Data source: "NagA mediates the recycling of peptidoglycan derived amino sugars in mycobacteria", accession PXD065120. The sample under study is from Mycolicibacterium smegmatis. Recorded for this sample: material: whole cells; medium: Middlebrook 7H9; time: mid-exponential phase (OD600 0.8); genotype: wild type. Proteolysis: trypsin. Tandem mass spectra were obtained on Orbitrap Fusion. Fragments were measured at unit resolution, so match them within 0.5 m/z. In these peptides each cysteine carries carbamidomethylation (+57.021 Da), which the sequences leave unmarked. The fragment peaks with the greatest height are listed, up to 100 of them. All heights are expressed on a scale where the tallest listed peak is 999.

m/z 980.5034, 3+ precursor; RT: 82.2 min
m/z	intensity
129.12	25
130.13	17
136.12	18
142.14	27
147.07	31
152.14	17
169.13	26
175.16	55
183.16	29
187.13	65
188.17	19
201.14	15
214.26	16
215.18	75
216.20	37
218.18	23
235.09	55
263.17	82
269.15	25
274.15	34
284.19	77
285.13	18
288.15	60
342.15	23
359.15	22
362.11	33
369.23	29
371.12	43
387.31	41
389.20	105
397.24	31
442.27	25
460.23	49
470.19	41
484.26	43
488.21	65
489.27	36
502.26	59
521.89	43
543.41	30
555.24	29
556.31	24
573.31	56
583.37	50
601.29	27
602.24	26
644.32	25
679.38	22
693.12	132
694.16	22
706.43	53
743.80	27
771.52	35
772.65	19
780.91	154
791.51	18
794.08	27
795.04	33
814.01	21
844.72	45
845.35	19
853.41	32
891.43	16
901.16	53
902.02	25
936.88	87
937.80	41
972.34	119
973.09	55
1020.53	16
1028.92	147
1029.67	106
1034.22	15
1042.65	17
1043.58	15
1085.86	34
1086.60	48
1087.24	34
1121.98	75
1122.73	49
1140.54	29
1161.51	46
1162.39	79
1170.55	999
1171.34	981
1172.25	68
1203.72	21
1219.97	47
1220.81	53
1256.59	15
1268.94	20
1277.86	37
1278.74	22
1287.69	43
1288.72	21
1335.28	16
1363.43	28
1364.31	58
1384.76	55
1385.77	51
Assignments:
y1	175.16
y2	274.15
y5	543.41
y7	771.52
y16(2+)	901.16
y17(2+)	936.88
y18(2+)	972.34
y19(2+)	1028.92
y22(2+)	1170.55
y22(3+)	780.91
y26(2+)	1363.43
b2	215.18
b4	387.31
b5	502.26
b6	601.29
y5-H2O(2+)	263.17
b4-H2O	369.23
b5-H2O	484.26
b6-H2O	583.37
a2	187.13
y7 13C	772.65
Top candidate: LTGDDVPADLAALTGKDEDRDVEVVAVR (confidence 0.99)
Modified residues: none | Calculated monoisotopic mass: 2938.4884 Da | Intensity explained: 37% | Backbone bonds with an ion: 12 of 27 | Protein match: 2,3,4,5-tetrahydropyridine-2,6-dicarboxylate N-succinyltransferase (dapD, A0R2G5) | Protein's organism: Mycolicibacterium smegmatis